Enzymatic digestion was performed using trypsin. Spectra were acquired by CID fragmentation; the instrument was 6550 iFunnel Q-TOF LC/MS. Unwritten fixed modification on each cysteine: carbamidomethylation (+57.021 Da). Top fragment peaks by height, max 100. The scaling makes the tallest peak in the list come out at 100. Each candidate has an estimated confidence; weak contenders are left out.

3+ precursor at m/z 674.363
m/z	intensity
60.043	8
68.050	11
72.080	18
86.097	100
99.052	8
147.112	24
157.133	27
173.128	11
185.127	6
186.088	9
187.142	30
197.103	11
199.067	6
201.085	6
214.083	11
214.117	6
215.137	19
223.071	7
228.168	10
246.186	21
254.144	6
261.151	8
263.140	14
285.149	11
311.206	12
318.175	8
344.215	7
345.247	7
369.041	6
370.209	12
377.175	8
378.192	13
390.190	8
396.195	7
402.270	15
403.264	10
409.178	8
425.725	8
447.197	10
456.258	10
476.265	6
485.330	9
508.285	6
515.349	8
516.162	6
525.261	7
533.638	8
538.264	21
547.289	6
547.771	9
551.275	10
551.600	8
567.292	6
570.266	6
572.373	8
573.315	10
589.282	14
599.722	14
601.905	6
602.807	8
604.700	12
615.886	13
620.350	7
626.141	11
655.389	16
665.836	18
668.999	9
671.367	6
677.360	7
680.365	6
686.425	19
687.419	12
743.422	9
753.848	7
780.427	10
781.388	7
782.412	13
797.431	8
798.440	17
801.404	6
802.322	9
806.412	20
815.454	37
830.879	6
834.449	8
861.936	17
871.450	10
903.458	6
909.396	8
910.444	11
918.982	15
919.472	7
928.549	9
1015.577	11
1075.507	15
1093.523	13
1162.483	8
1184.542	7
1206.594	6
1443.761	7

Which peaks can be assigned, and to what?
147.112 y1 +K
246.186 y2 +V
345.247 y3 +V
173.128 y3^2+
402.270 y4 +G
515.349 y5 +I
572.373 y6 +G
686.425 y7 +N
815.454 y8 +E
928.549 y9 +I
1015.577 y10 +S
508.285 y10^2+
1443.761 y14
861.936 y17^2+ +AAH
918.982 y18^2+ +N
185.127 b2 +AI
370.209 b4 +NA
677.360 b7 +AHV
806.412 b8 +E
1093.523 b11 +AES
1206.594 b12 +I
753.848 b15^2+ +ENG
228.168 y2-H2O
798.440 y8-NH3
456.258 y9-NH3^2+
782.412 y15-NH3^2+
910.444 y18-NH3^2+
1075.507 b11-H2O
538.264 b11-H2O^2+
801.404 b16-H2O^2+
157.133 a2
186.088 NA internal
201.085 EA internal
60.043 imm S
72.080 imm V
86.097 imm L/I

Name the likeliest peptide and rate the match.
AINAAHVEAESIENGIGVVK (prob. 99%)